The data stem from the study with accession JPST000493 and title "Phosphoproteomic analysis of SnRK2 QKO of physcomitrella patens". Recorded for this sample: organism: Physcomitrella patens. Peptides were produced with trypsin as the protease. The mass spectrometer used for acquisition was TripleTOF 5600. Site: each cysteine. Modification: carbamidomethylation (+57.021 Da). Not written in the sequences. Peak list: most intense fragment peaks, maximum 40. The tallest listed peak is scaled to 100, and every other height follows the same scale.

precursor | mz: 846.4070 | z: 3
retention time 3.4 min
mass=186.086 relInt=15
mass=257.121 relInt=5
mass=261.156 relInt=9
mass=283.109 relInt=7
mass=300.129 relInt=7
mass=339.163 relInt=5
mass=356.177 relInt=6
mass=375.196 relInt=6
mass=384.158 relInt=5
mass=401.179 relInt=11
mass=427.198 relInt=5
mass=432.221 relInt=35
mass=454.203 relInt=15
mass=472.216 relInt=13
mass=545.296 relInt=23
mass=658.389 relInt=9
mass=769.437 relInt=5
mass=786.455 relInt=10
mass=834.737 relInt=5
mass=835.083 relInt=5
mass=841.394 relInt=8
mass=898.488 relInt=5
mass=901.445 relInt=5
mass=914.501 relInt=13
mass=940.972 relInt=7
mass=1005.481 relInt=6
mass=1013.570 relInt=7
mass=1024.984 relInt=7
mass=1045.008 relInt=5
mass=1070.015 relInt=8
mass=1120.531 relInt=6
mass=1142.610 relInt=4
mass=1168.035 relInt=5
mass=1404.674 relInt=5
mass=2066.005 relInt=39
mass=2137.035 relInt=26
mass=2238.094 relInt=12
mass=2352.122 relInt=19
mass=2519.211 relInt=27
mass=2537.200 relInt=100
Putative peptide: GQNTAGQEINVTCEVQQLLGNNK plus a sodium ion in place of a proton (+21.982 Da), site not determined, probability 90%
Measured neutral mass: 2536.199 Da
Ion assignments:
186.086 → b2
261.156 → y2
283.109 → b3-NH3
300.129 → b3
375.196 → y3
384.158 → b4-NH3
401.179 → b4
432.221 → y4
454.203 → b5-H2O
472.216 → b5
545.296 → y5
658.389 → y6
786.455 → y7
914.501 → y8
940.972 → y16(2+)
1013.570 → y9
1024.984 → y18-NH3(2+)
1142.610 → y10
1168.035 → y21-NH3(2+)
2066.005 → y18
2137.035 → y19
2238.094 → y20
2352.122 → y21
2537.200 → prec